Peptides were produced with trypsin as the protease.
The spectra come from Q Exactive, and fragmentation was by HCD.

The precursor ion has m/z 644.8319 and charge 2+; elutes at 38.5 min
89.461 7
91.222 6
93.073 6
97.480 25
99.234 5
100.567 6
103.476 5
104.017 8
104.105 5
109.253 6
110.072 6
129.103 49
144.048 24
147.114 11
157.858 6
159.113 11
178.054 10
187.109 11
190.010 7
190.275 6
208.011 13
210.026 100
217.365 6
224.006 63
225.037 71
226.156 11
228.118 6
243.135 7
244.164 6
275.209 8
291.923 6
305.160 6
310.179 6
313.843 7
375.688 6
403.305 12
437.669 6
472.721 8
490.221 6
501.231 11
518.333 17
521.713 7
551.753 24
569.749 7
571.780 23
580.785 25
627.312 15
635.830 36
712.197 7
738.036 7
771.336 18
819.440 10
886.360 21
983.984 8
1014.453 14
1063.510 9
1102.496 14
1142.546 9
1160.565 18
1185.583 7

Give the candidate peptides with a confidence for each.
KPEDWDDKKK - confident, 99%

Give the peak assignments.
129.103 y1-18, 635.830 precursor-18^2, 580.785 y9^2, 571.780 b9^2, 886.360 b7, 771.336 b6, 1160.565 y9, 518.333 y4, 1014.453 b8, 403.305 y3, 147.114 y1, 226.156 b2, 819.440 y6, 1142.546 b9, 1063.510 y8, 275.209 y2

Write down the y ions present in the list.
y1, y2, y3, y4, y6, y8 and y9.

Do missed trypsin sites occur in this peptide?
Yes: after K8 and K9 (2 in all).